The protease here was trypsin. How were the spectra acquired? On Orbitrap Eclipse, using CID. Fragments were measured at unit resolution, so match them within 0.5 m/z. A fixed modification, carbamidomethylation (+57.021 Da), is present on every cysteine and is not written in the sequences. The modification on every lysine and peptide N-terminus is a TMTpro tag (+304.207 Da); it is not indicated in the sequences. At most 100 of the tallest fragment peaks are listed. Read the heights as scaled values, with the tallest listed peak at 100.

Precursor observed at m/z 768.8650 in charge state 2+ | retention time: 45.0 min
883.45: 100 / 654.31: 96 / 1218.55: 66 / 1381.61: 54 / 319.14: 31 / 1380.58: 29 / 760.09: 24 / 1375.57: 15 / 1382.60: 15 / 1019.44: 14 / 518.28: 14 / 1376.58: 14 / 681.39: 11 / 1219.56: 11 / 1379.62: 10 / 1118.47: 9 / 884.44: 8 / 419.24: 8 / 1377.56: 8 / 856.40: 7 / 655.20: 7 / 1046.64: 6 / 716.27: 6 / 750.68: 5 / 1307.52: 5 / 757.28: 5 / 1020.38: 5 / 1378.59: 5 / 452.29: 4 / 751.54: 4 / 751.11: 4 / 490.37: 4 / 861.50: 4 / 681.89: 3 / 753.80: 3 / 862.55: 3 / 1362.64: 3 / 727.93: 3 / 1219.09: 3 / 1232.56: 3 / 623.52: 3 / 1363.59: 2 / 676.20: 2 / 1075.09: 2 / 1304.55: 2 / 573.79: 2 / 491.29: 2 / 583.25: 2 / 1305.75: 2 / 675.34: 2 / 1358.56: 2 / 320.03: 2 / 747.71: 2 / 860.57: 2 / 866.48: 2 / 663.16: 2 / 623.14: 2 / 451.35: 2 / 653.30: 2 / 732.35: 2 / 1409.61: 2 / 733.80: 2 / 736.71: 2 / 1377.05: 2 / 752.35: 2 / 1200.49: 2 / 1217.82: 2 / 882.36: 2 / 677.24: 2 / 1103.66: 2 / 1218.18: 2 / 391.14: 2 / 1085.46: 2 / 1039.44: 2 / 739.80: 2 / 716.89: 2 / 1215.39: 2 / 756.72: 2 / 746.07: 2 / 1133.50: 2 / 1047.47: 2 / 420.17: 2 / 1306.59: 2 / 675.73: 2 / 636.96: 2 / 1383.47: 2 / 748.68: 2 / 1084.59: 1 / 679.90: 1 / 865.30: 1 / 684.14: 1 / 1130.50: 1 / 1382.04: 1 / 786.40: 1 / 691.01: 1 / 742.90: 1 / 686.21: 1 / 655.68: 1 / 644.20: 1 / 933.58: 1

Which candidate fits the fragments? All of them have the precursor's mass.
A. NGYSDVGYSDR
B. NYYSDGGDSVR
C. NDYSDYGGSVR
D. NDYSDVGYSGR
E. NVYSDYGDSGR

NVYSDYGDSGR, listed as E. Matched b and y ions by option: 3 for A, 3 for B, 5 for C, 8 for D and 15 for E.

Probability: 99%
Peak labels:
319.14 y3+
419.24 b1+
420.17 b1+ 13C
490.37 a2+
518.28 b2+
653.30 a3+
654.31 y6+
655.20 y6+ 13C
681.39 b3+
760.09 p-H2O++
856.40 y8+
866.48 b5-NH3+
883.45 b5+
884.44 b5+ 13C
1019.44 y9+
1020.38 y9+ 13C
1046.64 b6+
1047.47 b6+ 13C
1118.47 y10+
1200.49 b8-H2O+
1218.55 b8+
1362.64 b10+
1363.59 b10+ 13C